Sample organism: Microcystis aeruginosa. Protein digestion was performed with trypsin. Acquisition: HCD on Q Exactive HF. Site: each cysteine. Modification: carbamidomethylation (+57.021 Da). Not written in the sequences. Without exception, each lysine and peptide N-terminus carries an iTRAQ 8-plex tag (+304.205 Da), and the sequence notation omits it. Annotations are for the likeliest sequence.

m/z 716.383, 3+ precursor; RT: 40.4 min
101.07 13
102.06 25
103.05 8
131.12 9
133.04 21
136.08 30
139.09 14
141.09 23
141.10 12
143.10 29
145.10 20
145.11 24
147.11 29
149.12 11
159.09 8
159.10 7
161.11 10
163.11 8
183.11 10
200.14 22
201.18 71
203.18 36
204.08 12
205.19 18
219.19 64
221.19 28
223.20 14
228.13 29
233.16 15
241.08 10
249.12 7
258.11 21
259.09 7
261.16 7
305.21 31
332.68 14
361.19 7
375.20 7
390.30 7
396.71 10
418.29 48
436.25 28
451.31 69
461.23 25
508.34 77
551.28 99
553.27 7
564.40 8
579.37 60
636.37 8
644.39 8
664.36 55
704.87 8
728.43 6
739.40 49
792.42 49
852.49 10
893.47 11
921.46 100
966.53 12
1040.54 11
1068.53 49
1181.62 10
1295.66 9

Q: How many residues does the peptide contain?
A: 13 amino acid residues.

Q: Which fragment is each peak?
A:
101.07	imm. Q
102.06	imm. E
133.04	imm. C(cam)
200.14	int. IN-CO
228.13	int. IN
233.16	int. FI-CO
258.11	int. QE
261.16	int. FI
305.21	tag ion
375.20	int. FIN
436.25	b1
451.31	y1
508.34	y2
551.28	b2
579.37	y3
636.37	a3
664.36	b3
739.40	y4
792.42	b4
852.49	y5
893.47	a5
921.46	b5
966.53	y6
1040.54	a6
1068.53	b6
1181.62	b7
1295.66	b8

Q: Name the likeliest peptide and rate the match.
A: MDIQEFINLCAGK (99%)

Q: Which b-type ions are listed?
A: b1, b2, b3, b4, b5, b6, b7 and b8.